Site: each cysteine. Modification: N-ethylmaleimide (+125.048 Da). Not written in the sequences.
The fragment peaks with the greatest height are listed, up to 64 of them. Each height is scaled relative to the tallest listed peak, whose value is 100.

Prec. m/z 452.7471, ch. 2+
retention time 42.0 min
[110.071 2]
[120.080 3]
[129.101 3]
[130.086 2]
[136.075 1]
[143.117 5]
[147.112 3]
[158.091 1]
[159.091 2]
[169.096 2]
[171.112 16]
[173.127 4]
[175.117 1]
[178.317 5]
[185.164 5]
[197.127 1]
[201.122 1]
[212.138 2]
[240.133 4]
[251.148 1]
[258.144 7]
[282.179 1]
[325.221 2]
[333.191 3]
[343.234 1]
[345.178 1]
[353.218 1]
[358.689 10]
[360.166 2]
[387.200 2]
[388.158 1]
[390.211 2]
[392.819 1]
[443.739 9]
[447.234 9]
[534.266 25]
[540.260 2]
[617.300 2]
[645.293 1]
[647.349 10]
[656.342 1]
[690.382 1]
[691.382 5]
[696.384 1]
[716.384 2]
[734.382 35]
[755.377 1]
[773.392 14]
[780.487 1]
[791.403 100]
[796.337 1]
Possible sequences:
  IGSLSGGWK 99%
Modified residues: none
Molecular formula: C41H65N11O12
Monoisotopic mass: 903.4814 Da
Mass error: -2.0 ppm
Explained intensity: 84%
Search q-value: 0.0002
Order taken from the database: none
Ions assigned: 147.112: y1, 333.191: y2, 390.211: y3, 447.234: y4, 534.266: y5, 647.349: y6, 734.382: y7, 791.403: y8, 171.112: b2, 258.144: b3, 129.101: y1-H2O, 130.086: y1-NH3, 358.689: y7-H2O++, 773.392: y8-H2O, 387.200: y8-H2O++, 240.133: b3-H2O, 353.218: b4-H2O, 143.117: a2, 443.739: prec-H2O++, 173.127: internal SL-CO, 201.122: internal SL, 345.178: internal GSLS, 388.158: internal SGGW, 159.091: imm(W)

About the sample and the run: Organisms in this study: Yarrowia lipolytica and Rhodotorula toruloides. The sample: strain: IFO0880; material: cells; method: label-free data-dependent acquisition, Orbitrap Fusion Lumos. The digesting enzyme was trypsin. Precursor fragmentation: HCD.